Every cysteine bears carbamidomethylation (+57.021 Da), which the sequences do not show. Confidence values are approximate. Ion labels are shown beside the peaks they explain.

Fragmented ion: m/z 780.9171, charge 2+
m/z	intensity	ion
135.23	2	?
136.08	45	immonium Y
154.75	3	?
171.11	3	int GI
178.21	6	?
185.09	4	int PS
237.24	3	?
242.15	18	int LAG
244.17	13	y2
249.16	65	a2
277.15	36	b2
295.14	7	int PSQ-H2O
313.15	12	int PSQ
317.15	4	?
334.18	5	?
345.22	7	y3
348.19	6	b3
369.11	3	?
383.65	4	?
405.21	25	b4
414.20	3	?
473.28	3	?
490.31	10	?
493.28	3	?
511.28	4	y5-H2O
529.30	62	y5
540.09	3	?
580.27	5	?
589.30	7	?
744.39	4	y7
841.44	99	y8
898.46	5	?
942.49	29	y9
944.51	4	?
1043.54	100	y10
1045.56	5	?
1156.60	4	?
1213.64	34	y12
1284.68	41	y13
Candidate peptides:
1) YLAGITTPSQPSTPK (very strong, 99%)
Mods: none; Formula: C70H113N17O23; Calculated mass: 1559.8195 Da; Matched intensity: 88%; Bond coverage: 10 of 14; Protein match: Dysbindin domain-containing protein 1 (LOC113494257, A0A7E5VJ60); Residues: 215-229; Measured neutral mass: 1559.820 Da

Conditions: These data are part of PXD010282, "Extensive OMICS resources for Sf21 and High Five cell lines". The study covers Spodoptera frugiperda and Trichoplusia ni. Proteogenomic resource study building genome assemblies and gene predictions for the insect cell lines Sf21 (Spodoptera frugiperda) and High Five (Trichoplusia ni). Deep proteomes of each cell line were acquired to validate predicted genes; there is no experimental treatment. Experimental condition: strain: High Five; material: cells; extract: tryptic peptides, high pH reversed-phase prefractionated; method: MaxQuant Andromeda peak list, HCD FTMS. The proteins were cleaved with trypsin. Processing: isotope clusters collapsed and converted to charge 1; other peaks left as measured.